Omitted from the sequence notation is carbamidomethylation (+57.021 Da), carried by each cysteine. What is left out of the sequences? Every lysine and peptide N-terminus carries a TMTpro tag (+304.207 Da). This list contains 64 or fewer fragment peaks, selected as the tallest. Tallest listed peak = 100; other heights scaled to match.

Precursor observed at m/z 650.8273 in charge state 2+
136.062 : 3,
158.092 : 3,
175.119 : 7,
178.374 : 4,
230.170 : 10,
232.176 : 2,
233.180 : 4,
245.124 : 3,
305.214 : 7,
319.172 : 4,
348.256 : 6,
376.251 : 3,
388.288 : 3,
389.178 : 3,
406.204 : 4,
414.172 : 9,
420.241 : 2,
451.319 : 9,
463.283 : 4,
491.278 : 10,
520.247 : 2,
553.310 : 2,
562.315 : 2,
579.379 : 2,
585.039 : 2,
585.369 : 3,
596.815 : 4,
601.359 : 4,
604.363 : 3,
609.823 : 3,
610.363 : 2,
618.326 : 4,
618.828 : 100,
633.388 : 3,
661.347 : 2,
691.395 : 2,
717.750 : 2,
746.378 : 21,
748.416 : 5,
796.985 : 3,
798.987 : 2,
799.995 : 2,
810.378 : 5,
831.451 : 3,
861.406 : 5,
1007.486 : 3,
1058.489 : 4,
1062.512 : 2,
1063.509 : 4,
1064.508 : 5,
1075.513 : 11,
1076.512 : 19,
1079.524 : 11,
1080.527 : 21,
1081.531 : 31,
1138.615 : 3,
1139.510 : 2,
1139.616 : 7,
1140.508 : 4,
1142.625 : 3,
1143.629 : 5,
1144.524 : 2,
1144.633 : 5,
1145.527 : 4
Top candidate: ADLSGM(+15.99)SGSR, probability 0.90
Theoretical neutral mass: 1299.6414 Da
Precursor mass error: -1.0 ppm
Share of listed intensity explained: 45%
Measured neutral mass: 1299.640 Da
Stretches of unproven order: G8-S9
Peaks accounted for:
158.092,y1-NH3
175.119,y1
245.124,y2-NH3
305.214,tag ion
319.172,y3
348.256,a1
376.251,b1
389.178,y4-NH3
406.204,y4
463.283,a2
491.278,b2
604.363,b3
618.828,p-CH4SO^2
691.395,b4
746.378,y8-CH4SO
748.416,b5
810.378,y8
831.451,b6-CH4SO
861.406,y9-CH4SO

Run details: The sample analysed here came from Mus musculus. Experimental condition: material: pancreas tissue; extract: phosphopeptide enrichment (Fe-NTA). The digesting enzyme was trypsin. Data were collected with HCD fragmentation on Orbitrap Fusion Lumos.